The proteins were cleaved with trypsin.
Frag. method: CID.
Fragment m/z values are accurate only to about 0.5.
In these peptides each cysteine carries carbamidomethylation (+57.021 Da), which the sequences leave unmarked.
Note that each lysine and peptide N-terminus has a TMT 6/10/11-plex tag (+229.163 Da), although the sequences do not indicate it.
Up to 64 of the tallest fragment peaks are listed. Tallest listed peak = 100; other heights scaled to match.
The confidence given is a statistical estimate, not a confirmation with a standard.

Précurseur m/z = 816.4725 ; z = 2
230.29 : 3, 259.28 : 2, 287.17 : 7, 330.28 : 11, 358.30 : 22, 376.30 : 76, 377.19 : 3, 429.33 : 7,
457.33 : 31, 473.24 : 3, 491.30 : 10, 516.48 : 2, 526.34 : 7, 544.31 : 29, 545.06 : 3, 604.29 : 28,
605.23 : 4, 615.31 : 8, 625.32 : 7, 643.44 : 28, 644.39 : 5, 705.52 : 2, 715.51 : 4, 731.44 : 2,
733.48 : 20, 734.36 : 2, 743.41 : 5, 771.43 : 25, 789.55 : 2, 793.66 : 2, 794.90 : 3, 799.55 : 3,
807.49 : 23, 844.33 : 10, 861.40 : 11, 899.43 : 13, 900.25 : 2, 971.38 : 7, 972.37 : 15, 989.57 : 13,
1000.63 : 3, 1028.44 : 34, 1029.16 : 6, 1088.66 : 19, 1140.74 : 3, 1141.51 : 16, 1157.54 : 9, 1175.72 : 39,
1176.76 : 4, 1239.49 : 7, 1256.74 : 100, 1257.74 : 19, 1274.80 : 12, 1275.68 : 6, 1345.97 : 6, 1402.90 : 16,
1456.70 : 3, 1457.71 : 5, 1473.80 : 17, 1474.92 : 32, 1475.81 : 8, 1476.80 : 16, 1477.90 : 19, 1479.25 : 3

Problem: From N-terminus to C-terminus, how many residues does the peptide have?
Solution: Length: 11 residues.

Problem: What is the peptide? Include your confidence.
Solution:
* GAVSVQQELDK (0.99)

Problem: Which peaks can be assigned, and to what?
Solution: 259.28 -> a1; 287.17 -> b1; 330.28 -> a2; 358.30 -> b2; 376.30 -> y1; 377.19 -> y1 M+1; 429.33 -> a3; 457.33 -> b3; 473.24 -> y2-H2O; 491.30 -> y2; 516.48 -> a4; 526.34 -> b4-H2O; 544.31 -> b4; 604.29 -> y3; 605.23 -> y3 M+1; 625.32 -> b5-H2O; 643.44 -> b5; 644.39 -> b5 M+1; 715.51 -> y4-H2O; 733.48 -> y4; 734.36 -> y4 M+1; 743.41 -> a6; 771.43 -> b6; 807.49 -> p-H2O++; 861.40 -> y5; 899.43 -> b7; 900.25 -> b7 M+1; 989.57 -> y6; 1000.63 -> a8; 1028.44 -> b8; 1088.66 -> y7; 1175.72 -> y8; 1176.76 -> y8 M+1; 1256.74 -> b10; 1274.80 -> y9; 1275.68 -> y9 M+1

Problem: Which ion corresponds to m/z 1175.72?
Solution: m/z 1175.72 is labelled y8, which refers to the last 8 residues (SVQQELDK), charge 1+.